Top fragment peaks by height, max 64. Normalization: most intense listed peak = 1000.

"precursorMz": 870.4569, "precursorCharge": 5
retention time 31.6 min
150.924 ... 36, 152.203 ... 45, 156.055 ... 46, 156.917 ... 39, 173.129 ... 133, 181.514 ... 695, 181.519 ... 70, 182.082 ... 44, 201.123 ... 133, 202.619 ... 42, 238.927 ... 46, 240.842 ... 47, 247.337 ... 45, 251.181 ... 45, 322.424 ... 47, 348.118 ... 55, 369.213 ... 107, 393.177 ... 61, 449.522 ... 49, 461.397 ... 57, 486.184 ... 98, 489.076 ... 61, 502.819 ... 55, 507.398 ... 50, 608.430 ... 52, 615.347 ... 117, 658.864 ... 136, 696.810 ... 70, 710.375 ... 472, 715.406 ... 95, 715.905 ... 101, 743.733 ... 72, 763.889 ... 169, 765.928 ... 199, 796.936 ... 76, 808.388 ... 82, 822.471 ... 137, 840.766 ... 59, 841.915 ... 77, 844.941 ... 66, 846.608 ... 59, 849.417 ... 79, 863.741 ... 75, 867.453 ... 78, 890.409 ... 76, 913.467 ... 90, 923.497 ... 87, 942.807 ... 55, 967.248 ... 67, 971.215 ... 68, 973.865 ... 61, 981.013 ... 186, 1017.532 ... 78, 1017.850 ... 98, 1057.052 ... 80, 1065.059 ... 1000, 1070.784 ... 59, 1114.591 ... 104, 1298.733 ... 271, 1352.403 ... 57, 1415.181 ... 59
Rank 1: TVSVVLINKTDQPQSYEFAVPADSDLTLSPHVGRVPPQSR
Chance of being right: 0.90
Mass error: -0.4 ppm
Share of listed intensity explained: 52%
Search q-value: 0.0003
Protein: Cilia- and flagella-associated protein 74 (CFAP74, D4P3R7)
Residues: 1131-1170
Taxon: Chlamydomonas reinhardtii
Observed mass: 4347.248 Da
Order not fixed by the main ion series: T1-V2, S3-Q12, P13-S15, Y16-A19, P21-A22, S24-D25, P30-R40
Fragment assignments:
150.924 ... 36 <n/a>, 152.203 ... 45 <n/a>, 156.055 ... 46 <n/a>, 156.917 ... 39 <n/a>, 173.129 ... 133 <a2+>, 181.514 ... 695 <n/a>, 181.519 ... 70 <n/a>, 182.082 ... 44 <n/a>, 201.123 ... 133 <b2+>, 202.619 ... 42 <n/a>, 238.927 ... 46 <n/a>, 240.842 ... 47 <n/a>, 247.337 ... 45 <n/a>, 251.181 ... 45 <n/a>, 322.424 ... 47 <n/a>, 348.118 ... 55 <n/a>, 369.213 ... 107 <b4-H2O+>, 393.177 ... 61 <n/a>, 449.522 ... 49 <n/a>, 461.397 ... 57 <n/a>, 486.184 ... 98 <internal-PADSD>, 489.076 ... 61 <n/a>, 502.819 ... 55 <n/a>, 507.398 ... 50 <n/a>, 608.430 ... 52 <n/a>, 615.347 ... 117 <y11++>, 658.864 ... 136 <y12++>, 696.810 ... 70 <n/a>, 710.375 ... 472 <y20+++>, 715.406 ... 95 <y13++>, 715.905 ... 101 <y13++ M+1>, 743.733 ... 72 <n/a>, 763.889 ... 169 <n/a>, 765.928 ... 199 <y14++>, 796.936 ... 76 <b15-H2O++>, 808.388 ... 82 <n/a>, 822.471 ... 137 <y15++>, 840.766 ... 59 <n/a>, 841.915 ... 77 <n/a>, 844.941 ... 66 <n/a>, 846.608 ... 59 <n/a>, 849.417 ... 79 <n/a>, 863.741 ... 75 <n/a>, 867.453 ... 78 <n/a>, 890.409 ... 76 <n/a>, 913.467 ... 90 <y25+++>, 923.497 ... 87 <y17++>, 942.807 ... 55 <n/a>, 967.248 ... 67 <n/a>, 971.215 ... 68 <n/a>, 973.865 ... 61 <n/a>, 981.013 ... 186 <y18++>, 1017.532 ... 78 <n/a>, 1017.850 ... 98 <n/a>, 1057.052 ... 80 <n/a>, 1065.059 ... 1000 <y20++>, 1070.784 ... 59 <n/a>, 1114.591 ... 104 <y21++>, 1298.733 ... 271 <b12+>, 1352.403 ... 57 <n/a>, 1415.181 ... 59 <n/a>

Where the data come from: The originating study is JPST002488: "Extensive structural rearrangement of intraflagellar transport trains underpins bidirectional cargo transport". The sample originates from Chlamydomonas reinhardtii. The sample: strain: CC-4422 (dhc1b-3, mt+); genotype: dhc1b-3 temperature-sensitive dynein-2 heavy chain mutant; material: cilia; treatment: 34 °C for 10 hours, in situ DSSO cross-linking; medium: Tris-acetate-phosphate (TAP); extract: DSSO cross-linked peptides, size exclusion chromatography fraction; fraction: SEC B2. The proteins underwent trypsin digestion. The mass spectrometer was Orbitrap Eclipse.